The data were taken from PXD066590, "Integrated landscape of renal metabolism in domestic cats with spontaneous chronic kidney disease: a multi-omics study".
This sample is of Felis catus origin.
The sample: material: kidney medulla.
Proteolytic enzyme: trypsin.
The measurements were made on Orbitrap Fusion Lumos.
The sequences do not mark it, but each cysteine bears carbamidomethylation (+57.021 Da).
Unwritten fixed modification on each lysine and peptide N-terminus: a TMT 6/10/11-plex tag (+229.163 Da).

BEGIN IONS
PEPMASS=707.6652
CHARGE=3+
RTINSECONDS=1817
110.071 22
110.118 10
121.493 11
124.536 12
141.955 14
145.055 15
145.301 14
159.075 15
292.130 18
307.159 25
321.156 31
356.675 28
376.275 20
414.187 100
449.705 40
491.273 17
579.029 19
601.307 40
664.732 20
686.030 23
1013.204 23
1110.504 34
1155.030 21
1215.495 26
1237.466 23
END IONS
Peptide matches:
#1 GGCHADALCSYVGPGQSR [0.90]
Monoisotopic mass: 2119.9730 Da
Mass error: +0.3 ppm
Share of listed intensity explained: 48%
Cleavages seen: 6 of 17
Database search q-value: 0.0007
Taxon: Felis catus
Measured neutral mass: 2119.974 Da
Order not fixed by the main ion series: G1-H4, C9-V12, G13-R18
Peak annotations: 414.187 (b6++), 601.307 (y6), 449.705 (b7++), 1110.504 (y10), 321.156 (b4++), 356.675 (b5++), 110.071 (Imm-H)